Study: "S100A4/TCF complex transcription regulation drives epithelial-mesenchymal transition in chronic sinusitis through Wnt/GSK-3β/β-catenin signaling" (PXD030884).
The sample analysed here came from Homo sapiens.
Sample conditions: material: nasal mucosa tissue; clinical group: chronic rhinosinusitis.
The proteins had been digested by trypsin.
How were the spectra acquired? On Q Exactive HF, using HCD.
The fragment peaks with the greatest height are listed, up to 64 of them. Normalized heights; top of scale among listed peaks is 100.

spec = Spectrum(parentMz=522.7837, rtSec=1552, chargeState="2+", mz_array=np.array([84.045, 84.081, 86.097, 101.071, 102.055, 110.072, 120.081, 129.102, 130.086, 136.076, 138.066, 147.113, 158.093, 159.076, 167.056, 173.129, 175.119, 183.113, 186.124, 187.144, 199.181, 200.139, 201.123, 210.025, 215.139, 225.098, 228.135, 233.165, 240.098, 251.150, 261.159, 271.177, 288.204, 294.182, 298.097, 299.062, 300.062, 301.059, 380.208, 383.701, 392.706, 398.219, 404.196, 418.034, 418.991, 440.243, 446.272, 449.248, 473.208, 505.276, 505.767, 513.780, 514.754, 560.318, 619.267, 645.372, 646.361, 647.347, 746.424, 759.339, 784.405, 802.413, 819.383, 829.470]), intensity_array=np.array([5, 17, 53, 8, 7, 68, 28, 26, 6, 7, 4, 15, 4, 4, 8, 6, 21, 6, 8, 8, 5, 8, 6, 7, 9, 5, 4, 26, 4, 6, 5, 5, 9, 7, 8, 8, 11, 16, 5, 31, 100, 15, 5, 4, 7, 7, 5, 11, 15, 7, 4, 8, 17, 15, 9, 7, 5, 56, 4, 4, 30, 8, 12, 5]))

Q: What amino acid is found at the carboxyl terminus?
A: Arginine, i.e. R.

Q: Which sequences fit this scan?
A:
1. FLHSNSIAR, firm

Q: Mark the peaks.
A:
m/z 175.119: y1
m/z 446.272: y4
m/z 560.318: y5
m/z 647.347: y6
m/z 784.405: y7
m/z 392.706: y7 2+
m/z 449.248: y8 2+
m/z 261.159: b2
m/z 398.219: b3
m/z 158.093: y1-NH3
m/z 383.701: y7-H2O 2+
m/z 440.243: y8-H2O 2+
m/z 380.208: b3-H2O
m/z 233.165: a2
m/z 513.780: precursor-H2O 2+
m/z 173.129: int(SI-CO)
m/z 183.113: int(SI-H2O)
m/z 201.123: int(SI)
m/z 225.098: int(HS)
m/z 251.150: int(LH)
m/z 86.097: imm L/I
m/z 110.072: imm H
m/z 120.081: imm F